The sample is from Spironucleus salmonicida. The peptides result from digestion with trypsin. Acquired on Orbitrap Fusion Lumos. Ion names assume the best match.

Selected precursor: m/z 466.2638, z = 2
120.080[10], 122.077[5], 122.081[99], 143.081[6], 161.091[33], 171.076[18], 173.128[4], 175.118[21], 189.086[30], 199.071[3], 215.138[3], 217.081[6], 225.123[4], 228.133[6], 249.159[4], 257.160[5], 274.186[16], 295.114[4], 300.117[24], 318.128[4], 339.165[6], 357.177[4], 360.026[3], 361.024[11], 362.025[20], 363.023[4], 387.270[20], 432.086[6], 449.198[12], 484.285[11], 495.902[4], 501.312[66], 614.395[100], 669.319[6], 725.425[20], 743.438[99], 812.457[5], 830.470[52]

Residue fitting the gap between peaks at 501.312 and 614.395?
Observed 113.083, residue mass 113.084, matched to leucine or isoleucine (L/I).

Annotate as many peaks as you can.
y1+: 175.118
y2+: 274.186
y3+: 387.270
y4+: 501.312
y5+: 614.395
y6+: 743.438
y7+: 830.470
b2+: 189.086
b3+: 318.128
y2-NH3+: 257.160
y4-NH3+: 484.285
y6-H2O+: 725.425
y7-H2O+: 812.457
b2-H2O+: 171.076
b3-H2O+: 300.117
a2+: 161.091
int. SE-H2O: 199.071
int. SE: 217.081
int. LN: 228.133
int. ELN-H2O: 339.165
int. ELN: 357.177

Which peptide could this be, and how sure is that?
TSELNLVR 0.99

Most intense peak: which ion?
m/z 614.395 = y5+; the last 5 residues (LNLVR), charge 1+.

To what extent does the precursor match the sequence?
By calculation the m/z is 466.2640, which means an error of -0.4 ppm.